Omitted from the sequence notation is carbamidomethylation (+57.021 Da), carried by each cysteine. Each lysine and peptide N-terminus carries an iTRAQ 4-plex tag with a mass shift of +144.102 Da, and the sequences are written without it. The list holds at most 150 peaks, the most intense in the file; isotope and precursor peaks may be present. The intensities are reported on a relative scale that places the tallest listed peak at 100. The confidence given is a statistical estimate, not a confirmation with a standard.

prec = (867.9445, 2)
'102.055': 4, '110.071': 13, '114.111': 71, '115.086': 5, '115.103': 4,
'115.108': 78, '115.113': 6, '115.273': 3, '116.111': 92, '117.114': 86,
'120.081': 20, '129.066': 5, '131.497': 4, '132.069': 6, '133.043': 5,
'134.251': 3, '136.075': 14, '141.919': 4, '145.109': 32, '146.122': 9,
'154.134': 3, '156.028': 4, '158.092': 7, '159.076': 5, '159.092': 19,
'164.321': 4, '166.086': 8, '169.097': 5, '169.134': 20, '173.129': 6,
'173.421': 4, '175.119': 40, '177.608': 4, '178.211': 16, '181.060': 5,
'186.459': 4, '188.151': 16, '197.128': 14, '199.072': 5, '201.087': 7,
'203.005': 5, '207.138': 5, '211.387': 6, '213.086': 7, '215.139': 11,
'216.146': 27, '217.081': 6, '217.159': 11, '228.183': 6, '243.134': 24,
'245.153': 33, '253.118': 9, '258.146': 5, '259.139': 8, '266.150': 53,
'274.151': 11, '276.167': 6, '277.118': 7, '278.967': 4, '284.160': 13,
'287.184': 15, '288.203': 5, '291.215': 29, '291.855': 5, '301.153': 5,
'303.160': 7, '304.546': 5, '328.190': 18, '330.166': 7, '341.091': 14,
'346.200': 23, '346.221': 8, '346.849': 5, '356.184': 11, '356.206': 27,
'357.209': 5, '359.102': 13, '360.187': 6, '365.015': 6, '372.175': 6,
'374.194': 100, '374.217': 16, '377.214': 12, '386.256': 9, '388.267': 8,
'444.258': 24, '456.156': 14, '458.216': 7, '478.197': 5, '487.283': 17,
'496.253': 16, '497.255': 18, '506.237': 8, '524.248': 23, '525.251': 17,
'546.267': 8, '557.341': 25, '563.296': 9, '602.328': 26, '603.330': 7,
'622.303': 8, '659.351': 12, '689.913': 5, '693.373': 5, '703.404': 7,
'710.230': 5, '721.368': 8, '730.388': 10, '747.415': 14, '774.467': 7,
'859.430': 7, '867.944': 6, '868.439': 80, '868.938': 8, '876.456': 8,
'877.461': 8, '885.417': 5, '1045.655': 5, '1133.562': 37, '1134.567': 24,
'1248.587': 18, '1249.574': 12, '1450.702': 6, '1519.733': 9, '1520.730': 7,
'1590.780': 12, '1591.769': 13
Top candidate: AASLDGAEEALWTTR
Posterior probability: 0.99
Runners-up: -
Modified residues: only the fixed ones
Explained intensity: 43%
Protein match: Long-chain-fatty-acid--CoA ligase ACSBG1 (Acsbg1, Q99PU5)
Location: 68-82
Taxon: Mus musculus
Measured neutral mass: 1733.874 Da
Stretches of unproven order: A10-L11
Peak identities: 102.055: E immonium | 114.111: tag reporter | 115.103: tag reporter | 115.108: tag reporter | 115.113: tag reporter | 116.111: tag reporter | 117.114: tag reporter | 145.109: whole tag | 158.092: y1-NH3+ | 159.092: W immonium | 175.119: y1+ | 188.151: a1+ | 216.146: b1+ | 259.139: y2-NH3+ | 276.167: y2+ | 287.184: b2+ | 346.221: a3+ | 356.206: b3-H2O+ | 357.209: b3-H2O+ iso1 | 360.187: y3-NH3+ | 374.217: b3+ | 377.214: y3+ | 546.267: y4-NH3+ | 563.296: y4+ | 602.328: b5+ | 603.330: b5+ iso1 | 659.351: b6+ | 730.388: b7+ | 747.415: y6+ | 859.430: b8+ | 867.944: prec++ | 876.456: y7+ | 877.461: y7+ iso1 | 1133.562: y10+ | 1134.567: y10+ iso1 | 1248.587: y11+ | 1519.733: y14+ | 1520.730: y14+ iso1

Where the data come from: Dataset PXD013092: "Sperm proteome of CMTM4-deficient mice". Species of origin: Mus musculus. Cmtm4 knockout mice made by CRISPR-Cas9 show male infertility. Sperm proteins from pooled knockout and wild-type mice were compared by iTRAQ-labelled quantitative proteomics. Experimental condition: material: sperm; itraq mix: Cmtm4 knockout and wild type. Digestion of the proteins employed trypsin. Acquisition instrument: Q Exactive.